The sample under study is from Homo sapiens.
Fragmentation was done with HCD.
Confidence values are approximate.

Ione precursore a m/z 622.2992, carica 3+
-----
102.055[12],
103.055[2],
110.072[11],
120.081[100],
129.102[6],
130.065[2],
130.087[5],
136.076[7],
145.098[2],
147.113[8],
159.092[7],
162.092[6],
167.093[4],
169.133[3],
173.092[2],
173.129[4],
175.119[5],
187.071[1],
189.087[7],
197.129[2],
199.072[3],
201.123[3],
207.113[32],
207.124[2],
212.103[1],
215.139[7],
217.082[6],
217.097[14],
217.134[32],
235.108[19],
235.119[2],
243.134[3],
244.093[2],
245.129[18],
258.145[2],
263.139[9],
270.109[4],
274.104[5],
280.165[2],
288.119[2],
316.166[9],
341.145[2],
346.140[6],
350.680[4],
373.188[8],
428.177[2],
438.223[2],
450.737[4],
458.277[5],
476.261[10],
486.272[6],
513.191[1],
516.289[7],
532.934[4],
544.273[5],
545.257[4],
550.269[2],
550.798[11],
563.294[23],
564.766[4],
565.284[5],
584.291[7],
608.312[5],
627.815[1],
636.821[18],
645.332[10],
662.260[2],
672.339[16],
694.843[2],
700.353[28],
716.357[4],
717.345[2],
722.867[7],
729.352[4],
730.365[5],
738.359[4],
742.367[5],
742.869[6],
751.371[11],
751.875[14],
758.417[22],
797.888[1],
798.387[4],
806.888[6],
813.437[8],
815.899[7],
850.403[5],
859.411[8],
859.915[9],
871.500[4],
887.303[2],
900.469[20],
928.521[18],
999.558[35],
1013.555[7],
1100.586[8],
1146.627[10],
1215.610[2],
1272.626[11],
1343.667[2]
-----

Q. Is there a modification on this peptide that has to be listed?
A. The answer is no.

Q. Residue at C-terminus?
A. F (phenylalanine).

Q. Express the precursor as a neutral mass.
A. 1863.876 Da [(m/z − 1.00728) × 3].

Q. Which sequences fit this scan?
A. FSEGTAGDSLSLHSGRPF
Confidence: near certain, 99%

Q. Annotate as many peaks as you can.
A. 102.055: imm E | 110.072: imm H | 120.081: imm F | 145.098: internal TA-CO | 173.092: internal TA | 173.129: internal SL-CO | 187.071: internal EG | 189.087: internal SE-CO | 199.072: internal SE-H2O | 201.123: internal SL | 207.113: a2 | 217.082: internal SE | 217.097: b2-H2O | 235.108: b2 | 244.093: internal AGD | 245.129: y2-H2O | 263.139: y2 | 270.109: internal EGT-H2O | 274.104: internal SEG | 288.119: internal EGT | 346.140: b3-H2O | 350.680: y6++ | 438.223: internal HSGR | 450.737: y8++ | 476.261: y4 | 550.798: y10++ | 563.294: y5 | 608.312: y11++ | 627.815: y12-H2O++ | 636.821: y12++ | 672.339: y13++ | 700.353: y6 | 722.867: y14++ | 742.367: y15-H2O++ | 742.869: y15-H2O++ isotope | 751.371: y15++ | 751.875: y15++ isotope | 806.888: y16-H2O++ | 813.437: y7 | 815.899: y16++ | 850.403: b17++ | 859.411: y17++ | 859.915: y17++ isotope | 900.469: y8 | 1013.555: y9 | 1100.586: y10 | 1215.610: y11 | 1272.626: y12 | 1343.667: y13

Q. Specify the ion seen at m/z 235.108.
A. For m/z 235.108, the assignment is b2: the first 2 residues (FS), charge 1+.

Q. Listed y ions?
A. y2, y4, y5, y6, y7, y8, y9, y10, y11, y12, y13, y14, y15, y16 and y17.

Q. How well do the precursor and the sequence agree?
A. Error in ppm: +0.3 (calculated m/z 622.2990).

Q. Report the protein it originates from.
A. Ficolin-3 (FCN3, O75636), residues 214 to 231.